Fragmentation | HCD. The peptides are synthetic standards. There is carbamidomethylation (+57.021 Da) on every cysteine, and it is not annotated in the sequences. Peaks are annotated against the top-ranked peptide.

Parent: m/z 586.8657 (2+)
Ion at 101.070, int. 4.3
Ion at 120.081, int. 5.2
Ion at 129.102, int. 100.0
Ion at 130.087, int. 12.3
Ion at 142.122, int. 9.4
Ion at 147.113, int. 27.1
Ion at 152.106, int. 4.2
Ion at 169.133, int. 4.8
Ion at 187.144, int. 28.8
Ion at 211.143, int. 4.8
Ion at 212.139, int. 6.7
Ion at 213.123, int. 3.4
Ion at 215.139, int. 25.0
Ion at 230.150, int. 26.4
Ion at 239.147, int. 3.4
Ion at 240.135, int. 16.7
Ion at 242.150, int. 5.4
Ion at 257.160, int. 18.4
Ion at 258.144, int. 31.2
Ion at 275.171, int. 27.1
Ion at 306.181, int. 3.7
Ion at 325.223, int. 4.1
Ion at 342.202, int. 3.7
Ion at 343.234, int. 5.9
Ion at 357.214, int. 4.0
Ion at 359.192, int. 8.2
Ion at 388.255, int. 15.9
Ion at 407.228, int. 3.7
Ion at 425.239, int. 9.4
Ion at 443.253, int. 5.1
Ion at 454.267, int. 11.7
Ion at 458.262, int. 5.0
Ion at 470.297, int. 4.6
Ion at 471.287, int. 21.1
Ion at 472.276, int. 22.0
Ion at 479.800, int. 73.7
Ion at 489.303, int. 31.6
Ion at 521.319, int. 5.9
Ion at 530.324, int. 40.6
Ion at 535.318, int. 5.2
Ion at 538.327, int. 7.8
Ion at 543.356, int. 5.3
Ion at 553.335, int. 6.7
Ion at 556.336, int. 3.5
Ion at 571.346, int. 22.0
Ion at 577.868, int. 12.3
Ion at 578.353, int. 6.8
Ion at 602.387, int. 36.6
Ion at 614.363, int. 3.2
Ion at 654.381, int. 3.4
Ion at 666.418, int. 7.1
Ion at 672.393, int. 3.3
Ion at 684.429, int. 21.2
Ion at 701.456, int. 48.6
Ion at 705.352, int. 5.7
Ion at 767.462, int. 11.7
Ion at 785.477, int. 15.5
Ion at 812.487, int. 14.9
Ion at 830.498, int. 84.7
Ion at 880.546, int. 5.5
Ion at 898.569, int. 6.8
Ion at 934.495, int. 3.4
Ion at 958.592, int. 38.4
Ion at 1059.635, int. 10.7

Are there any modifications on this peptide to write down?
None.

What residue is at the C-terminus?
It is lysine (K).

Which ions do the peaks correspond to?
147.11 -> y1, 275.17 -> y2, 388.26 -> y3, 489.30 -> y4, 602.39 -> y5, 701.46 -> y6, 830.50 -> y7, 958.59 -> y8, 479.80 -> y8++, 1059.64 -> y9, 530.32 -> y9++, 215.14 -> b2, 343.23 -> b3, 472.28 -> b4, 571.35 -> b5, 684.43 -> b6, 785.48 -> b7, 898.57 -> b8, 129.10 -> y1-H2O, 130.09 -> y1-NH3, 257.16 -> y2-H2O, 258.14 -> y2-NH3, 812.49 -> y7-H2O, 521.32 -> y9-H2O++, 325.22 -> b3-H2O, 454.27 -> b4-H2O, 553.34 -> b5-H2O, 666.42 -> b6-H2O, 767.46 -> b7-H2O, 880.55 -> b8-H2O, 187.14 -> a2, 578.35 -> parent-NH3++, 212.14 -> int. TK-H2O, 230.15 -> int. TK, 242.15 -> int. IQ, 342.20 -> int. EVL, 357.21 -> int. KEV, 359.19 -> int. TKE, 443.25 -> int. EVLT, 458.26 -> int. TKEV, 470.30 -> int. KEVL, 101.07 -> imm(Q)

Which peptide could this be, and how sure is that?
LTKEVLTIQK (prob. 99%)